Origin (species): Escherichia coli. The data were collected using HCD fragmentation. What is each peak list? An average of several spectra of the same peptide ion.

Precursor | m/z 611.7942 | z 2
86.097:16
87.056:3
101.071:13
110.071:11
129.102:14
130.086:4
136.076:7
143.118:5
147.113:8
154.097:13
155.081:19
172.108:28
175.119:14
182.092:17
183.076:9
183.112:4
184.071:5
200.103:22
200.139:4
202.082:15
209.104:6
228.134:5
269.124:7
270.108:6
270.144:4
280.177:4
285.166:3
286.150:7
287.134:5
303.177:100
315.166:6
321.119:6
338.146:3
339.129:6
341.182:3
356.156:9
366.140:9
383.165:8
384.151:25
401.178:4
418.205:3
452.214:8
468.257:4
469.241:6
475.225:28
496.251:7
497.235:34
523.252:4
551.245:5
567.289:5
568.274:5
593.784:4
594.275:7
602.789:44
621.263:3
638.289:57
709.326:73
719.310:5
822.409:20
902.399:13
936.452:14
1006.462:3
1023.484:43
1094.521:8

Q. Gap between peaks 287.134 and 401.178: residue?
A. Gap 114.044: asparagine (N), residue mass 114.043.

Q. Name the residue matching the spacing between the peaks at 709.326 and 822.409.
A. Difference 113.083, in line with leucine or isoleucine (L/I) (residue mass 113.084).

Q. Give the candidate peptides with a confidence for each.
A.
* QASNLAYGDQR (very high, 99%)

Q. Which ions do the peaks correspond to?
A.
- immonium L/I, 86.097
- immonium N, 87.056
- a1, 101.071
- immonium Y, 136.076
- a2, 172.108
- y1, 175.119
- b2-H2O, 182.092
- b2-NH3, 183.076
- int(SN-H2O), 184.071
- b2, 200.103
- int(NL-CO), 200.139
- int(SN), 202.082
- int(NL), 228.134
- b3-H2O, 269.124
- b3-NH3, 270.108
- y2-H2O, 285.166
- y2-NH3, 286.150
- b3, 287.134
- y2, 303.177
- int(SNL), 315.166
- b4-H2O, 383.165
- b4-NH3, 384.151
- b4, 401.178
- y3, 418.205
- y4, 475.225
- b5-H2O, 496.251
- b5-NH3, 497.235
- b6-H2O, 567.289
- b6-NH3, 568.274
- precursor-H2O++, 602.789
- y5-NH3, 621.263
- y5, 638.289
- y6, 709.326
- y7, 822.409
- b9-H2O, 902.399
- y8, 936.452
- y9-NH3, 1006.462
- y9, 1023.484
- y10, 1094.521

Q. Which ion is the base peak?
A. m/z 303.177: y2, the last 2 residues (QR), charge 1+.

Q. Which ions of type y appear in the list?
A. y1, y2, y3, y4, y5, y6, y7, y8, y9 and y10.

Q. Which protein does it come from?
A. High-affinity branched-chain amino acid transport ATP-binding protein LivG (livG, P0A9S7), residues 150 to 160.